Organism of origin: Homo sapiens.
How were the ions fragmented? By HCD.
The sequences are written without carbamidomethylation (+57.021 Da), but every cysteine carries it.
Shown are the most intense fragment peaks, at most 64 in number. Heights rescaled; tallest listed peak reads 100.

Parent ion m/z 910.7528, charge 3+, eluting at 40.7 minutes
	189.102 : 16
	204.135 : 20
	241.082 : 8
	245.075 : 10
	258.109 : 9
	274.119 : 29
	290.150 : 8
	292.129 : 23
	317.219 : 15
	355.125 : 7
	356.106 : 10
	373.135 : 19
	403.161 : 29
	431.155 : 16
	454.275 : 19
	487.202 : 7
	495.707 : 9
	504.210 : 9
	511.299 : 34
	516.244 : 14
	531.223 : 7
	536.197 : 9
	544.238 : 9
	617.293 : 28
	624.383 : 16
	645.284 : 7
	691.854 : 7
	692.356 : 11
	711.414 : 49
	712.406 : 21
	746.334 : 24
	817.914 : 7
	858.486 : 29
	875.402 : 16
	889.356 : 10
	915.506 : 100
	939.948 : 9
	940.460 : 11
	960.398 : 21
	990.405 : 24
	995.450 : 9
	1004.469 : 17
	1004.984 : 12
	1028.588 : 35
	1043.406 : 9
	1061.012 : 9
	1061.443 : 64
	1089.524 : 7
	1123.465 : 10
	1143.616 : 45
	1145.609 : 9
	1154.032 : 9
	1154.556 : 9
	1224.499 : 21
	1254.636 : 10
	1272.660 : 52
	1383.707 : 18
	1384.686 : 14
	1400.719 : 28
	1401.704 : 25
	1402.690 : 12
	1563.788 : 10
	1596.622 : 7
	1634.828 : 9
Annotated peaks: 204.14 y2+, 245.08 internal-ED, 258.11 internal-QE, 292.13 internal-YQ, 317.22 y3+, 355.13 internal-QED-H2O, 373.14 internal-QED, 454.28 y4+, 487.20 internal-IEED, 511.30 y5+, 536.20 internal-YQED, 624.38 y6+, 691.85 y13-H2O++, 692.36 y13-NH3++, 711.41 y7+, 817.91 y15++, 858.49 y8+, 915.51 y9+, 939.95 y17++, 1004.47 y18++, 1028.59 y10+, 1061.01 y19++, 1143.62 y11+, 1272.66 y12+, 1400.72 y13+, 1563.79 y14+, 1634.83 y15+
Match: [Acetyl]-M[Oxidation]SFGEIEEDAYQEDLGFSLGHLGK (prob. 90%)
PTMs: acetylation on the N-terminus and oxidation on M1
Cleavages seen: 17 of 23
Protein: U4/U6 small nuclear ribonucleoprotein Prp31 (PRPF31, Q8WWY3)
Taxon: Homo sapiens